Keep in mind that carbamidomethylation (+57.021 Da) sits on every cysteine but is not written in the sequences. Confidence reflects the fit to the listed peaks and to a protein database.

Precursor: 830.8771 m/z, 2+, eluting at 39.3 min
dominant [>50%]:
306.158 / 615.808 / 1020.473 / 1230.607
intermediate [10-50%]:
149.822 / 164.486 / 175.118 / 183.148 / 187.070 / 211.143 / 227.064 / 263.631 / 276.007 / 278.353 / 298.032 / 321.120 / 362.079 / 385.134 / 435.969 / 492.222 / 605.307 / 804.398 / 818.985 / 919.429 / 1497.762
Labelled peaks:
175.12 y1
183.15 internal PI-28
187.07 internal GE
211.14 internal PI
227.06 b2-18
306.16 y2
492.22 y4
605.31 y5
615.81 y11^2+
804.40 y7
919.43 y8
1020.47 y9
1230.61 y11
Possible sequences:
#1 EDGEPITDAQIADMR [99%]
Formula: C67H109N19O28S
Monoisotopic mass: 1659.7410 Da
Mass error: -0.8 ppm
Matched intensity: 77%
Cleavages seen: 8 of 14
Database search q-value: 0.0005
Protein: Trehalose monomycolate exporter MmpL3 (mmpL3, A0QP27)
Neutral mass: 1659.740 Da
Order not shown by the fragments: E1-E4, P5-I6, A9-Q10, A12-D13

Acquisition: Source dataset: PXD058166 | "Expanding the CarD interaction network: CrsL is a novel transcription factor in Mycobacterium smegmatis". The sample comes from Mycolicibacterium smegmatis. Sample conditions: material: cells; genotype: CarD-FLAG; treatment: anhydrotetracycline induction; dose: 1 ng/mL anhydrotetracycline; time: stationary phase (24 h); medium: Middlebrook 7H9 with 0.2% glycerol and 0.05% Tween 80; extract: anti-FLAG immunoprecipitation eluate. The digest was prepared with trypsin. Fragmentation was carried out by HCD, with Orbitrap Fusion Lumos as the instrument.